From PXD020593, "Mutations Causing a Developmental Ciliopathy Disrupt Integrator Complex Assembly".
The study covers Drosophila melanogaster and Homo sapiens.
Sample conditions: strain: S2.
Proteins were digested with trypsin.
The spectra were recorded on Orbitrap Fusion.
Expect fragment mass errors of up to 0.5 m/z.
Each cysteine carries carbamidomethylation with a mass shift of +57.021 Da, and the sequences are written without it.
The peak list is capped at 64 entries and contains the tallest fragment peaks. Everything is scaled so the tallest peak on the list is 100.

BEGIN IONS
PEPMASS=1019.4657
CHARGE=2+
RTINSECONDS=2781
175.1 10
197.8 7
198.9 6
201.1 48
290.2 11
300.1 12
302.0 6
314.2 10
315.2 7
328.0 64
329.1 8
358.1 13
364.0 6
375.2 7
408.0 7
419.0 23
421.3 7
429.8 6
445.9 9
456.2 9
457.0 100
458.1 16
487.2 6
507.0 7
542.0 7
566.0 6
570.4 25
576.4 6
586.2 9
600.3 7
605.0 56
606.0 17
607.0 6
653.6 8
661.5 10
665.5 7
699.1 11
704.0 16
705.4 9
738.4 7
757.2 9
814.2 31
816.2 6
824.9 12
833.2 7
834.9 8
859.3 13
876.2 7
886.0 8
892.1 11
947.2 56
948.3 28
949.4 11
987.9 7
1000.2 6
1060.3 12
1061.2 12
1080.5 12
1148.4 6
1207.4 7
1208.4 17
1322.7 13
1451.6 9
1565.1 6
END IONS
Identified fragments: y1 at 175.1, y2 at 290.2, y3 at 419.0, a4 at 445.9, b4-H2O at 456.2, y4 at 605.0, y4 iso1 at 606.0, y10²⁺ at 661.5, b6-NH3 at 699.1, y5 at 704.0, y6-NH3 at 816.2, y6 at 833.2, y7 at 947.2, y7 iso1 at 948.3, y8 at 1060.3, y9 at 1207.4, y10 at 1322.7, y11 at 1451.6
ID: CLAELEDFINEVWEDR
Probability: 99%
Modifications: only the fixed ones | Molecular formula: C89H132N22O31S | Matched intensity: 34% | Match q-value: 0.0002 | Source protein: Eukaryotic translation initiation factor 3 subunit C (eIF3c, A1ZAX1) | Residues: 107-122 | Measured neutral mass: 2036.917 Da | Residues whose order the peaks leave open: C1-L5